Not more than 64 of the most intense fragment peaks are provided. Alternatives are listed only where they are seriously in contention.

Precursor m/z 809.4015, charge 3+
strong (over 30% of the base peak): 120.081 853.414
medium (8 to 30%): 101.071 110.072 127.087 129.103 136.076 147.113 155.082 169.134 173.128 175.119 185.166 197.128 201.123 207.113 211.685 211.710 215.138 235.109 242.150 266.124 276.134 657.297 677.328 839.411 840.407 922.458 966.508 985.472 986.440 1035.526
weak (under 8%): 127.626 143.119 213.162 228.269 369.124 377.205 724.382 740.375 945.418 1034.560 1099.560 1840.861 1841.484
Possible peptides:
- HQIYDPVLSFQLM(ox)NGFTLMR [0.60]
- HQIYDPVLSFQLMNGFTLM(ox)R [0.30]
Source protein: Probable hydrolase YhcX (yhcX, P54608)
Annotation, taking the likeliest candidate: F immonium = 120.081, b7 = 853.414, int VL-28 = 185.166, b5 = 657.297, Y immonium = 136.076, y1 = 175.119, b2 = 266.124, int SF-28 = 207.113, b9-18 = 1035.526, b8 = 966.508, int PV-28 = 169.134, int FQ = 276.134, H immonium = 110.072, y8 = 985.472, int LS = 201.123, int QI = 242.150, int LS-28 = 173.128, Q immonium = 101.071, int TL = 215.138, int PV = 197.128, int SF = 235.109, y6 = 724.382, int VL = 213.162

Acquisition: Sample organism: Bacillus subtilis subsp. subtilis str. 168. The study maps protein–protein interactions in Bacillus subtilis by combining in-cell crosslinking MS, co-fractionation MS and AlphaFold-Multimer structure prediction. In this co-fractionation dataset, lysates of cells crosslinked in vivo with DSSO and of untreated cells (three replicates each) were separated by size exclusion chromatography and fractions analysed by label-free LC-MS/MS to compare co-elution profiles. Recorded for this sample: strain: 168. Proteins were digested with trypsin. Acquisition was done on Q Exactive.